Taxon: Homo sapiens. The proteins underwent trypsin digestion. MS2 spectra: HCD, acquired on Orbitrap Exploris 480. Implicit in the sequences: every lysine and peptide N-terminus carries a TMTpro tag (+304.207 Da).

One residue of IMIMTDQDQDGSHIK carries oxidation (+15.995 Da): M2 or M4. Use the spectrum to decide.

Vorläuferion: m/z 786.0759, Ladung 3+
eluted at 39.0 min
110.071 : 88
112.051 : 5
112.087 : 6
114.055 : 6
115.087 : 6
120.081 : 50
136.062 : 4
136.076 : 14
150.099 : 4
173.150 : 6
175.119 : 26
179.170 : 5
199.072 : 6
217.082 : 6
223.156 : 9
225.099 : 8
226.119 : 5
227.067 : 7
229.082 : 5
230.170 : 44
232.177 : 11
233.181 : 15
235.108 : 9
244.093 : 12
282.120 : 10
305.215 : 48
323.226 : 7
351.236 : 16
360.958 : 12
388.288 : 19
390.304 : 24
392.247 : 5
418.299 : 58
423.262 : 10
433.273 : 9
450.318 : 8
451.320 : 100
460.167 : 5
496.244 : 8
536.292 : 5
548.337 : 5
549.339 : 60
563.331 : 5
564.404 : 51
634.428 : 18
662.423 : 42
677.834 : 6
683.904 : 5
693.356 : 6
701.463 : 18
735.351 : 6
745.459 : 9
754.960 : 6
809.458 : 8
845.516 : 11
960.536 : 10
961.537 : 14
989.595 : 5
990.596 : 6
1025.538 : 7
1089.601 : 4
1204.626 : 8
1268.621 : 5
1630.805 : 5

The location is M4: IMIM(+15.99)TDQDQDGSHIK. Fits M4, not M2: b2 at 549.339 and b3 at 662.423.

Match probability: 0.99
Interpreted peaks: 451.320 = y1, 564.404 = y2, 701.463 = y3, 351.236 = y3^2, 845.516 = y5, 423.262 = y5^2, 960.536 = y6, 418.299 = b1, 549.339 = b2, 662.423 = b3, 809.458 = b4, 1025.538 = b6, 1268.621 = b8, 536.292 = y7-NH3^2, 1630.805 = y12-CH4SO, 745.459 = b4-CH4SO, 961.537 = b6-CH4SO, 1204.626 = b8-CH4SO, 390.304 = a1, 634.428 = a3, 199.072 = int. TD-H2O, 217.082 = int. TD, 225.099 = int. SH, 244.093 = int. DQ, 282.120 = int. GSH, 460.167 = int. TDQD, 110.071 = imm H, 305.215 = whole tag